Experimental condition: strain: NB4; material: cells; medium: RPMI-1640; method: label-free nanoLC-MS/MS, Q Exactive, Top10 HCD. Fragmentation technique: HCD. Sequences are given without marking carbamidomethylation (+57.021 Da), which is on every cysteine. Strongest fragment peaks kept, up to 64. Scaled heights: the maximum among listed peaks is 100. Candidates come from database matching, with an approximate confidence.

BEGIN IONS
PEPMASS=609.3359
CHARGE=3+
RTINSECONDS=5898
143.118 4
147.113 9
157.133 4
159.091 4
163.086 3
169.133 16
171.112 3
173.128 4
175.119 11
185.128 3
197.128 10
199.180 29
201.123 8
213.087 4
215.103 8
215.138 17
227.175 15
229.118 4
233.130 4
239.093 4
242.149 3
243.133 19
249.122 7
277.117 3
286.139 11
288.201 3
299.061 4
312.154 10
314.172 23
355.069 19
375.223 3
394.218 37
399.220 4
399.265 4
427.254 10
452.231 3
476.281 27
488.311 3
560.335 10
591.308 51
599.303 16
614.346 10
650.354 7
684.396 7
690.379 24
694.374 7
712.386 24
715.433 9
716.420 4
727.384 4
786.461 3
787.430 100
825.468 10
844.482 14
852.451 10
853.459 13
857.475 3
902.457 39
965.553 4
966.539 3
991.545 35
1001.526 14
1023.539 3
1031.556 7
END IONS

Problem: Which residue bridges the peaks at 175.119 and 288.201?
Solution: The spacing comes out at 113.082. That corresponds to leucine or isoleucine (L/I), residue mass 113.084.

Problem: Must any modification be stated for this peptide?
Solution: The answer is no.

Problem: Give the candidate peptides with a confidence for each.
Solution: LEAILDGIVDPVDSTLR (confidence 99%)

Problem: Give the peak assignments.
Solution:
internal GI-CO: 143.12
internal AI-CO: 157.13
internal PV-CO: 169.13
internal GI: 171.11
y1: 175.12
internal AI: 185.13
internal PV: 197.13
internal IL-CO: 199.18
internal LD-CO: 201.12
internal DP: 213.09
internal VD: 215.10
a2: 215.14
internal IL: 227.18
internal LD: 229.12
b2: 243.13
internal LDG: 286.14
y2: 288.20
internal VDP: 312.15
b3: 314.17
y7(2+): 394.22
internal ILDG: 399.22
b4: 427.25
y4: 476.28
y5: 591.31
y6: 690.38
b7-H2O: 694.37
b7: 712.39
y7: 787.43
b8: 825.47
y8: 902.46
y9: 1001.53

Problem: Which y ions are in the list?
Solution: y1, y2, y4, y5, y6, y7, y8 and y9.

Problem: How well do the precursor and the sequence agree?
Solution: We calculate m/z 609.3350, so the error is +1.4 ppm.

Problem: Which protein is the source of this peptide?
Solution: DNA-dependent protein kinase catalytic subunit (PRKDC, P78527), residues 1010 to 1026.

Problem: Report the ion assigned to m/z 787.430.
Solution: m/z 787.430 is due to y7, that is, the last 7 residues (PVDSTLR), charge 1+.